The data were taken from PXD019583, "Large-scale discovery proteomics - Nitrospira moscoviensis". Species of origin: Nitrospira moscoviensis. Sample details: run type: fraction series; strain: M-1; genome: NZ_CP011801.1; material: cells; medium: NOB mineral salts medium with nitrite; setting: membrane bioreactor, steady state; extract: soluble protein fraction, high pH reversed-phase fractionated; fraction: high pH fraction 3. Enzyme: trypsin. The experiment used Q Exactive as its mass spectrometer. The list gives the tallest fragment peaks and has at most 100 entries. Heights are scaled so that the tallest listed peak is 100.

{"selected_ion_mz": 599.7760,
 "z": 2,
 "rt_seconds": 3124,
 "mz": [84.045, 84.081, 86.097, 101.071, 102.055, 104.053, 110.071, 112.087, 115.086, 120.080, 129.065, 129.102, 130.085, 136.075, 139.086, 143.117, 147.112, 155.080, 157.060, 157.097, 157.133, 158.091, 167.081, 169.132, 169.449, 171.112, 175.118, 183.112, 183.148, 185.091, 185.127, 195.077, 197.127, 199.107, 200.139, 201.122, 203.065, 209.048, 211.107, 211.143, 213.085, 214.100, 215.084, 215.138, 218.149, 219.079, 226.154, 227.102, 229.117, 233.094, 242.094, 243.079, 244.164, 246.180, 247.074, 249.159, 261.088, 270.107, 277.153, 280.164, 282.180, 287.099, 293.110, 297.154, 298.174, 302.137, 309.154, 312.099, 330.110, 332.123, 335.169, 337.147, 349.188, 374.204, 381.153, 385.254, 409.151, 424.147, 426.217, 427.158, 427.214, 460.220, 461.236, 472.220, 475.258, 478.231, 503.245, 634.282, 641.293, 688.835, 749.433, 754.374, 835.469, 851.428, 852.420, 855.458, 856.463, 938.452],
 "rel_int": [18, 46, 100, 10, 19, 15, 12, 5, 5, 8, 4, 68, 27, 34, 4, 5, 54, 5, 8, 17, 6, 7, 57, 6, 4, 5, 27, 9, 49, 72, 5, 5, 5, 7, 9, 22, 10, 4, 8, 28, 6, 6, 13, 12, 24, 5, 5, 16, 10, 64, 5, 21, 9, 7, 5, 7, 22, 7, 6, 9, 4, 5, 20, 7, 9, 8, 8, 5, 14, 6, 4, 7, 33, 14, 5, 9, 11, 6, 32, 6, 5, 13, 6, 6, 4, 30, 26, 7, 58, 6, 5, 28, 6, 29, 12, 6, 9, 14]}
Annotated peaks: 147.112 (y(1)+) | 218.149 (y(2)+) | 349.188 (y(3)+) | 478.231 (y(4)+) | 641.293 (y(5)+) | 754.374 (y(6)+) | 851.428 (y(7)+) | 426.217 (y(7)++) | 938.452 (y(8)+) | 261.088 (b(2)+) | 129.102 (y(1)-H2O+) | 130.085 (y(1)-NH3+) | 200.139 (y(2)-H2O+) | 201.122 (y(2)-NH3+) | 460.220 (y(4)-H2O+) | 243.079 (b(2)-H2O+) | 330.110 (b(3)-H2O+) | 427.158 (b(4)-H2O+) | 102.055 (a(1)+) | 233.094 (a(2)+) | 157.097 (int SP-CO) | 167.081 (int SP-H2O) | 183.148 (int PL-CO) | 185.091 (int SP) | 211.143 (int PL) | 219.079 (int MS) | 249.159 (int LY-CO) | 277.153 (int LY) | 280.164 (int SPL-H2O) | 293.110 (int YE) | 298.174 (int SPL) | 332.123 (int EMA) | 374.204 (int PLY) | 461.236 (int SPLY) | 503.245 (int PLYE) | 634.282 (int PLYEM) | 84.045 (imm. E-H2O) | 84.081 (imm. K-NH3) | 86.097 (imm. L/I) | 104.053 (imm. M) | 136.075 (imm. Y)
Top candidate: EMSPLYEMAK
Chance of being right: 99%
Modifications: none
Calculated mass: 1197.5410 Da
Explained intensity: 73%
Bond coverage: 8 of 9
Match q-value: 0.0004
Taxon: Nitrospira moscoviensis
Residues whose order the peaks leave open: E1-M2